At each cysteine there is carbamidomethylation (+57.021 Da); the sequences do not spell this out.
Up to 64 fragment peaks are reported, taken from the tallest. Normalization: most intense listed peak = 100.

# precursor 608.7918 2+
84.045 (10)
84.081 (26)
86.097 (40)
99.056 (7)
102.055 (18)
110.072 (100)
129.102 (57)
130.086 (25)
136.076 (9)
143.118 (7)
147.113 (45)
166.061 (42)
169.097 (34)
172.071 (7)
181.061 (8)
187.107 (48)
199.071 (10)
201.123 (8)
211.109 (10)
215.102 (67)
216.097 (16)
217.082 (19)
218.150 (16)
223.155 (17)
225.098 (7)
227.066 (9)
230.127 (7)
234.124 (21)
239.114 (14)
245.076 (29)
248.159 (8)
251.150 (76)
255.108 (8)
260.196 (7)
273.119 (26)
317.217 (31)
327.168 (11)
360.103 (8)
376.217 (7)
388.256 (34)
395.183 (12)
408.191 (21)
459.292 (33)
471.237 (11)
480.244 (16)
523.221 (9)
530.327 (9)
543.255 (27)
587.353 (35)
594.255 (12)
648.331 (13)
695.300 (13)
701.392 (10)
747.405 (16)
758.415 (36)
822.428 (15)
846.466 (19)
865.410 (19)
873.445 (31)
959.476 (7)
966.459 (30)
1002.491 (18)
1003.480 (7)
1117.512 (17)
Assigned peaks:
147.113: y(1)
260.196: y(2)
317.217: y(3)
388.256: y(4)
459.292: y(5)
530.327: y(6)
587.353: y(7)
701.392: y(8)
758.415: y(9)
873.445: y(10)
1002.491: y(11)
1117.512: y(12)
215.102: b(2)
129.102: y(1)-H2O
130.086: y(1)-NH3
187.107: a(2)
360.103: int DED
84.045: Imm-E-H2O
84.081: Imm-K-NH3
86.097: Imm-L/I
102.055: Imm-E
Possible identities:
1. VDEDGNGAAAGLK 99%
Elemental formula: C49H81N15O21
Calculated mass: 1215.5731 Da
Mass error: -3.4 ppm
Intensity explained: 44%
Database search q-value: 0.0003
Residues whose order the peaks leave open: none

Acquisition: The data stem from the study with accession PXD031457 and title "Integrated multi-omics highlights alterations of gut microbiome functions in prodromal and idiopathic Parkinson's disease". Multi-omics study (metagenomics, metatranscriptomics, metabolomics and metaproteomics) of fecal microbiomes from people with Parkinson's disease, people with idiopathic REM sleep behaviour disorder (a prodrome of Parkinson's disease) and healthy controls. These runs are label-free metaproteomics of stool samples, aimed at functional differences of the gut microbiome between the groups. Sample details: organism: human gut metagenome; material: feces. Protease: trypsin. Acquired on Q Exactive HF.